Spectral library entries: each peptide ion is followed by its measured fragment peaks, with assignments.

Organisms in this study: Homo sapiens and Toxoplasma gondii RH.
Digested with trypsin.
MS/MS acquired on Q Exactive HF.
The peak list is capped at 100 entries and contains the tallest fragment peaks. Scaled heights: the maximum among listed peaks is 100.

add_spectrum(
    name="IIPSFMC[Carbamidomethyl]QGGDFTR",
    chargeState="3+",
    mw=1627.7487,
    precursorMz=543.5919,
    masses=[110.0718, 120.0812, 129.1026, 130.0870, 136.0761, 143.1182, 147.1133, 159.0917, 173.1289, 175.1196, 177.1025, 183.1492, 197.1294, 199.1809, 201.1237, 207.1118, 215.1393, 217.1344, 223.1552, 227.1757, 229.1179, 235.1062, 244.1668, 251.1512, 258.1446, 260.1970, 261.1585, 262.0858, 269.1862, 276.1679, 282.1818, 288.2044, 312.1556, 314.1483, 332.1621, 356.2174, 369.2130, 376.6976, 380.2065, 383.2294, 386.2072, 387.2046, 388.6902, 397.2101, 412.2230, 421.2600, 423.2376, 446.2062, 463.2031, 478.2623, 480.2293, 484.2332, 492.2446, 494.2325, 496.2488, 507.2455, 519.2523, 520.2481, 524.8882, 526.2781, 529.2310, 530.3270, 538.2619, 545.2970, 551.2954, 595.2837, 598.3455, 611.2982, 620.3157, 625.2721, 629.3010, 632.3574, 642.4171, 652.3076, 679.1526, 682.3584, 713.3569, 716.2559, 724.3496, 729.3890, 733.4066, 742.3431, 763.3411, 772.3334, 780.3615, 800.3915, 823.4348, 829.3629, 833.3958, 842.3790, 853.4114, 862.4435, 871.4237, 891.4070, 930.4236, 940.3928, 970.5065, 985.4682, 1037.4742, 1071.4418],
    heights=[6, 14, 7, 4, 11, 3, 6, 4, 3, 14, 2, 3, 3, 15, 8, 3, 2, 3, 3, 7, 4, 3, 5, 5, 2, 2, 2, 2, 2, 2, 2, 7, 4, 7, 8, 2, 4, 6, 3, 2, 2, 4, 5, 3, 3, 2, 11, 4, 4, 2, 8, 3, 5, 3, 3, 21, 15, 7, 3, 4, 6, 4, 10, 18, 3, 23, 21, 4, 10, 4, 4, 5, 10, 54, 5, 8, 16, 8, 32, 6, 8, 7, 21, 16, 23, 49, 10, 14, 6, 45, 13, 60, 100, 17, 12, 21, 11, 30, 25, 15],
    annotation=["", "immonium F", "", "", "", "", "", "", "", "y1+", "", "", "", "a2+", "", "", "", "", "", "b2+", "", "", "", "", "", "", "", "", "", "y2+", "", "", "", "internal-PSF-H2O", "internal-PSF", "", "", "", "", "", "", "", "", "", "", "", "y3+", "", "internal-PSFM", "", "", "", "", "", "", "", "", "y4-H2O+", "", "", "", "", "y4+", "", "", "y5+", "", "", "", "", "", "", "", "y6+", "", "", "", "", "", "", "", "", "y7-NH3+", "", "y7+", "", "", "", "", "", "", "", "", "", "", "y8+", "", "", "", "y9+"]
)
Est. probability: 0.99

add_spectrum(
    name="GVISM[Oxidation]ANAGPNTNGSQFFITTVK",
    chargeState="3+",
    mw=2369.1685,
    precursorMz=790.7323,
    masses=[120.0813, 129.1026, 136.0763, 147.1132, 157.0975, 175.1199, 201.1237, 212.1035, 235.0756, 240.0984, 246.1816, 258.1100, 261.1467, 270.1824, 295.1440, 337.1157, 347.2298, 373.1562, 387.1648, 404.1627, 408.1513, 420.1528, 426.1709, 448.2782, 462.2042, 466.2259, 475.2332, 483.2816, 484.2142, 488.3071, 491.1936, 504.2409, 508.2110, 510.2346, 524.2776, 531.1865, 545.2583, 548.2189, 552.2568, 557.2735, 561.3632, 575.2971, 576.3157, 590.2497, 605.2823, 610.2677, 614.2618, 617.2529, 629.2595, 639.2972, 643.2800, 661.3035, 669.3074, 677.8284, 687.3049, 689.3401, 695.3515, 703.3660, 708.4312, 716.3700, 725.3247, 734.3636, 742.3589, 743.3437, 753.4034, 760.3719, 768.8901, 769.3809, 771.4070, 777.3803, 782.3673, 785.4325, 797.3945, 800.3582, 817.3770, 829.3651, 833.3960, 850.4091, 855.5034, 892.4205, 894.4319, 908.4189, 911.4327, 915.5054, 948.4736, 966.5290, 983.5533, 1016.5581, 1024.5410, 1029.5417, 1056.4485, 1070.5916, 1103.5909, 1123.5071, 1127.6100, 1173.6160, 1183.6588, 1224.6400, 1241.6531, 1321.6934],
    heights=[6, 6, 2, 4, 2, 4, 3, 5, 3, 5, 5, 5, 5, 4, 4, 4, 12, 3, 8, 4, 4, 4, 3, 37, 3, 9, 3, 3, 3, 3, 8, 4, 3, 3, 3, 4, 3, 3, 3, 4, 29, 8, 4, 6, 3, 4, 5, 3, 5, 5, 8, 8, 5, 4, 22, 10, 5, 4, 50, 5, 5, 14, 19, 9, 6, 35, 16, 24, 6, 7, 8, 8, 27, 10, 10, 6, 6, 10, 91, 10, 7, 12, 10, 9, 9, 13, 41, 13, 11, 10, 11, 47, 31, 70, 100, 37, 12, 16, 45, 32],
    annotation=["immonium F", "a2+", "", "y1+", "b2+", "", "internal-IS", "internal-PN", "internal-SM[Oxidation]", "", "y2+", "", "", "b3+", "internal-FF", "", "y3+", "", "internal-NTNG", "internal-M[Oxidation]ANA", "", "internal-SM[Oxidation]AN", "", "y4+", "", "", "", "y8-H2O++", "internal-PNTNG", "", "", "", "", "internal-SQFF", "", "", "", "", "", "b6-H2O+", "y5+", "", "", "", "", "", "", "", "", "", "", "", "", "", "", "b7+", "", "", "y6+", "", "", "", "b8-H2O+", "b8-NH3+", "", "b8+", "y14-NH3++", "", "", "", "", "", "y15-NH3++", "b9-NH3+", "", "", "", "", "y7+", "", "", "", "", "", "", "y8-NH3+", "y8+", "", "", "", "", "y9+", "", "", "y10+", "", "", "y11-NH3+", "y11+", ""]
)
Est. probability: 0.99

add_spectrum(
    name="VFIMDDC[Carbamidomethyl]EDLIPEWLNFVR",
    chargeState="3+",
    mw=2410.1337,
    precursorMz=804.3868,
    masses=[227.1029, 247.1440, 317.1940, 341.2191, 360.2294, 405.1068, 413.1812, 520.1296, 530.7827, 535.3000, 635.1589, 647.6697, 648.3832, 713.3887, 748.2242, 754.6085, 766.2020, 828.0704, 834.4636, 841.4230, 846.4091, 861.2994, 879.2830, 886.4440, 888.4307, 926.7739, 959.7968, 963.5040, 1005.4844, 1020.0021, 1043.5302, 1060.5594, 1071.5161, 1103.8593, 1125.4185, 1173.6299],
    heights=[1, 1, 1, 1, 2, 1, 2, 1, 5, 3, 1, 2, 5, 2, 1, 1, 5, 28, 23, 1, 1, 1, 4, 1, 6, 8, 7, 13, 5, 3, 4, 100, 6, 6, 12, 3],
    annotation=["internal-PE", "b2+", "", "", "b3+", "internal-DC[Carbamidomethyl]E", "internal-PEW", "", "y8++", "y4+", "", "", "y5+", "", "", "", "", "", "y6+", "", "", "", "", "", "", "", "", "y7+", "", "", "y8-NH3+", "y8+", "", "", "b9+", ""]
)
Est. probability: 0.99

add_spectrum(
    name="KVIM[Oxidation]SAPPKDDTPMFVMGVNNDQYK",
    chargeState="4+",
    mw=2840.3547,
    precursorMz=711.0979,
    masses=[120.0812, 129.1026, 229.0984, 310.1776, 341.2557, 344.1208, 376.1719, 401.1863, 420.2239, 421.2102, 424.2931, 438.2363, 451.2869, 475.2360, 488.2913, 501.2334, 533.2917, 553.2626, 575.3269, 582.3596, 618.3634, 628.3477, 630.3591, 636.3034, 640.2968, 646.3607, 650.3096, 654.3110, 659.3011, 667.3076, 687.3793, 714.3667, 716.3179, 726.3852, 735.3679, 743.3964, 747.3038, 755.3812, 764.3840, 781.3481, 792.3165, 800.4562, 824.4144, 837.9190, 857.4970, 863.4056, 873.4047, 880.4197, 882.4077, 887.4955, 920.4130, 937.4394, 1001.4570, 1029.4698, 1034.5676, 1051.4534, 1068.4785, 1100.5364, 1128.5414, 1167.5334, 1316.6155],
    heights=[5, 3, 2, 2, 2, 1, 2, 1, 3, 3, 2, 3, 2, 1, 2, 2, 2, 8, 1, 5, 3, 5, 15, 3, 4, 42, 7, 11, 2, 13, 32, 2, 2, 3, 2, 4, 2, 6, 16, 54, 3, 5, 3, 11, 3, 5, 6, 18, 22, 19, 4, 100, 15, 39, 37, 9, 62, 11, 18, 13, 14],
    annotation=["immonium F", "y1-H2O+", "", "y2+", "b3+", "internal-NND", "internal-PMF", "", "y3-H2O+", "y3-NH3+", "b4-CH4SO+", "y3+", "", "internal-PMFV", "b4+", "", "b10-H2O++", "y4+", "b5+", "b6-CH4SO+", "a6+", "b6-H2O+", "", "", "", "b6+", "", "y23++++", "", "y5+", "", "", "", "b7-NH3+", "", "", "", "b14-H2O++", "b14++", "y6+", "", "", "", "b15++", "", "", "", "y7+", "", "", "y8-NH3+", "y8+", "y17++", "", "", "y9-NH3+", "y9+", "", "", "", ""]
)
Est. probability: 0.99